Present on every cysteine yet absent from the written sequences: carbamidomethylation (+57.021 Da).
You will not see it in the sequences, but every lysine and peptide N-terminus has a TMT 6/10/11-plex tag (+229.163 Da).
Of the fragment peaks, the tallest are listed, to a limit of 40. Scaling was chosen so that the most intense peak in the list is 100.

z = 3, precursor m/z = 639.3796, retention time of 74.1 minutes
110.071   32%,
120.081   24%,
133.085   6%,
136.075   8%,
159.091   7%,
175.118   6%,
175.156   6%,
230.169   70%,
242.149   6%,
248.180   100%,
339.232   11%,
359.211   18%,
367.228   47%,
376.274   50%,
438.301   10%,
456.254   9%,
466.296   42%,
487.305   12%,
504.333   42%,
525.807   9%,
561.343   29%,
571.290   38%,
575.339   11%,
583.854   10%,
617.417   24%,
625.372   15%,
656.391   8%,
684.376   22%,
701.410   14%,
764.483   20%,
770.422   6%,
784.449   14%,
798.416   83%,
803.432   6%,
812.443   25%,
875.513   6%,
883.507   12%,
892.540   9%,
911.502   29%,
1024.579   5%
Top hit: EPDLNLLQFLQK - 99%
Chemical formula: C83[13C]8H148N18[15N]2O24 | Monoisotopic mass: 1915.1184 Da | Mass error: -0.8 ppm | Intensity explained: 53% | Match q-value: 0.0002 | Precursor neutral mass: 1915.117 Da | Residues the ladder does not order: P2-D3
Peak assignments:
y1	376.274
y2	504.333
y3	617.417
y4	764.483
y5	892.540
b1	359.211
b3	571.290
b4	684.376
b5	798.416
b6	911.502
b7	1024.579
y2-17	487.305
y5-17	875.513
a5	770.422
a6	883.507
LQ internal	242.149
imm F	120.081
intact tag	230.169

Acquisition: Protease: trypsin.